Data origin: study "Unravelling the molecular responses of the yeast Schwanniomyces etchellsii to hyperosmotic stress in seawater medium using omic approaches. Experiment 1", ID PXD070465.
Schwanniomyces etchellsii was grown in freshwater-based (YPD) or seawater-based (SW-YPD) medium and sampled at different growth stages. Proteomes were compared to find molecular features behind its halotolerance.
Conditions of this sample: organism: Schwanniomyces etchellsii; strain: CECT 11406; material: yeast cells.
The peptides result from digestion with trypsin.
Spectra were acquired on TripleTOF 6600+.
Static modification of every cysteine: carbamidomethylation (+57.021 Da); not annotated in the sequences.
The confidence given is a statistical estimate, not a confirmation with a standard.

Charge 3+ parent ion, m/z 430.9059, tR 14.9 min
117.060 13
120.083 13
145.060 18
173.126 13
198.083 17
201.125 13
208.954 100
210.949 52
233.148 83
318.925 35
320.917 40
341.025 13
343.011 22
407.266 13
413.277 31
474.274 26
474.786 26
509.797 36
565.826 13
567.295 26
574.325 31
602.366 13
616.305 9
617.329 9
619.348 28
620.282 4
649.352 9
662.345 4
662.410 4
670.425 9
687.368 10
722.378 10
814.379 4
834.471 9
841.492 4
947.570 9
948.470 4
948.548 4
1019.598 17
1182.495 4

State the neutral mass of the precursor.
It comes to 1289.696 Da, via (m/z − 1.00728) × 3.

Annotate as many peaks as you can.
407.266 (y3); 619.348 (y5); 834.471 (y7); 947.570 (y8); 474.274 (y8++); 509.797 (y9++); 145.060 (b2); 120.083 (immonium F)

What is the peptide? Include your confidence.
SGQALSKPDIFK
Confidence: confident, 99%